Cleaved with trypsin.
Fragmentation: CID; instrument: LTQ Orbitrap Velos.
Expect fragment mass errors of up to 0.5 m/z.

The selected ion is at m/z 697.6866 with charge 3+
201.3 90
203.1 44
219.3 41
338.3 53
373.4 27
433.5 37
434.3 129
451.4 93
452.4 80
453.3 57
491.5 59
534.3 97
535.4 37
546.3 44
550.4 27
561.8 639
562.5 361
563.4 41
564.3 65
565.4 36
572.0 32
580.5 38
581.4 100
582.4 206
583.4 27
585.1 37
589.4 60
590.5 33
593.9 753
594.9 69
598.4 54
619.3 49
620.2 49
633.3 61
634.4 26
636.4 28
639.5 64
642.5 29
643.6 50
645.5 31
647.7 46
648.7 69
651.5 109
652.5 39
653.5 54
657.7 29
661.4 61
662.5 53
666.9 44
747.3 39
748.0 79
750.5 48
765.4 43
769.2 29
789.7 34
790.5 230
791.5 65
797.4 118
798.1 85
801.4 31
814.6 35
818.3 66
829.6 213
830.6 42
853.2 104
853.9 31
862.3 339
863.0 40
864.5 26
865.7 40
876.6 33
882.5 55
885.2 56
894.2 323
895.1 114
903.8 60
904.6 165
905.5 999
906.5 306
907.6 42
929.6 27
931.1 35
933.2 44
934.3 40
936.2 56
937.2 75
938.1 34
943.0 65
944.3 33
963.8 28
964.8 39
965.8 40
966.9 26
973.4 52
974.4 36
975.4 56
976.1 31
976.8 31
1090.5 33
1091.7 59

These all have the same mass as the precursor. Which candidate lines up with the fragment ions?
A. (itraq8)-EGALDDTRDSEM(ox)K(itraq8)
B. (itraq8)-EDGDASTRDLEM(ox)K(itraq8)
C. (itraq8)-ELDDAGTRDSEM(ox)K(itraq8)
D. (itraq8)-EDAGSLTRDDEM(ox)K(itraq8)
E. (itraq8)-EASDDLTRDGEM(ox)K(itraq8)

A ((itraq8)-EGALDDTRDSEM(ox)K(itraq8)). Matched ions (b and y): 16 for A, 5 for B, 13 for C, 6 for D and 6 for E.

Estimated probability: 0.99
Explained peaks: b1 (434.3), y1 (451.4), b3 (562.5), b3 isotope (563.4), y2-NH3 (581.4), y7++ (593.9), y2 (598.4), y8++ (651.5), y10++ (765.4), b5 (790.5), b5 isotope (791.5), y12++ (829.6), b6 (905.5), b6 isotope (906.5), y5 (929.6)